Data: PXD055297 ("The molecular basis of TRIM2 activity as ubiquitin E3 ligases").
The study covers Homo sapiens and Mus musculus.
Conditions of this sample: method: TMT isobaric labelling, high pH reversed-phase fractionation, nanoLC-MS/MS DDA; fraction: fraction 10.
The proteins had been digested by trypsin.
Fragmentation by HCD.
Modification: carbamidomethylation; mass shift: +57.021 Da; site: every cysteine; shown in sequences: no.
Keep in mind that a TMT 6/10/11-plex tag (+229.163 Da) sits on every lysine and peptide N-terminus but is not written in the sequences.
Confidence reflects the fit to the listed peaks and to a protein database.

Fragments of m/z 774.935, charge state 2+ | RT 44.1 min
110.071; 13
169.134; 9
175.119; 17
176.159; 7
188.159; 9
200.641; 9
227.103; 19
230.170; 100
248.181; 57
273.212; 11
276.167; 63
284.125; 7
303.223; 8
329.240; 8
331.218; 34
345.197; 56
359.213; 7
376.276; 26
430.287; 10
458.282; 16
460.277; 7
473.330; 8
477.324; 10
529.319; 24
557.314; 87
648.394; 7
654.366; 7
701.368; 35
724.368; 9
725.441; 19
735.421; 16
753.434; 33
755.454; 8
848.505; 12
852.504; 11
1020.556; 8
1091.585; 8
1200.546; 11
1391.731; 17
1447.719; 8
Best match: DIAGDISGNTK (confidence 0.99)
Chemical formula: C60[13C]8H115N15[15N]2O23
Monoisotopic mass: 1547.8561 Da
Matched intensity: 40%
Organism: Mus musculus
Order not shown by the fragments: G4-D5, G8-N9
Marked peaks: 230.170: intact tag; 345.197: b1+; 359.213: y5-H2O++; 376.276: y1+; 430.287: a2+; 458.282: b2+; 477.324: y2+; 529.319: b3+; 648.394: y4+; 701.368: b5+; 735.421: y5+; 848.505: y6+; 1020.556: y8+; 1091.585: y9+